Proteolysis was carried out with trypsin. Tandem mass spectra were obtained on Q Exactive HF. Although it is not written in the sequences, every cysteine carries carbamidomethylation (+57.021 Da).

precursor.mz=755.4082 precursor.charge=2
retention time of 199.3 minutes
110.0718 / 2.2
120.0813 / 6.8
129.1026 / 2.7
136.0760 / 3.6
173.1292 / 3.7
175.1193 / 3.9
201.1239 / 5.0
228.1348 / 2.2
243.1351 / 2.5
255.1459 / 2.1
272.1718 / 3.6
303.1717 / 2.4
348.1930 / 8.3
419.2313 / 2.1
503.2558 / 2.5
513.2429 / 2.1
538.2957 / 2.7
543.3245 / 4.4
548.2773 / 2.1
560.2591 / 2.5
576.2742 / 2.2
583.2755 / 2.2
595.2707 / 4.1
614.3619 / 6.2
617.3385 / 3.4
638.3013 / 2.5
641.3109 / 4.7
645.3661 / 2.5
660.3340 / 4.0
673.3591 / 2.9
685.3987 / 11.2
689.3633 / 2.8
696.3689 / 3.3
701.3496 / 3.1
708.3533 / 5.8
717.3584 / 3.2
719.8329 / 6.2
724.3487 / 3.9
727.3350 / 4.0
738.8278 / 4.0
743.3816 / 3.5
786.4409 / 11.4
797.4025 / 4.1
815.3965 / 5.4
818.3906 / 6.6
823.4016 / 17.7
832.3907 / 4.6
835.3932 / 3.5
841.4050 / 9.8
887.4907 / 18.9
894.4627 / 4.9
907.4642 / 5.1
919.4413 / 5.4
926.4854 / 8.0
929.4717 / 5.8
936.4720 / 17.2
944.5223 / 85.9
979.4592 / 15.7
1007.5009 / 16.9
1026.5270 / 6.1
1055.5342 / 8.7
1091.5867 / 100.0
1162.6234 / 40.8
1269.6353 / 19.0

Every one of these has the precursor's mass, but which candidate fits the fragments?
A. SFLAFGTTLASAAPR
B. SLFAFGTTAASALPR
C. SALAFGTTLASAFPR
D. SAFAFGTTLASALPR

B, peptide SLFAFGTTAASALPR. Count the b and y ions that match: 10 for A, 13 for B, 3 for C and 4 for D.

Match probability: 0.99
Peak annotations: y1+ = 175.1193, y2+ = 272.1718, y5+ = 543.3245, y6+ = 614.3619, y7+ = 685.3987, y8+ = 786.4409, y9+ = 887.4907, y10+ = 944.5223, y11+ = 1091.5867, y12+ = 1162.6234, b2+ = 201.1239, b3+ = 348.1930, b4+ = 419.2313, y2-NH3+ = 255.1459, a2+ = 173.1292, F immonium = 120.0813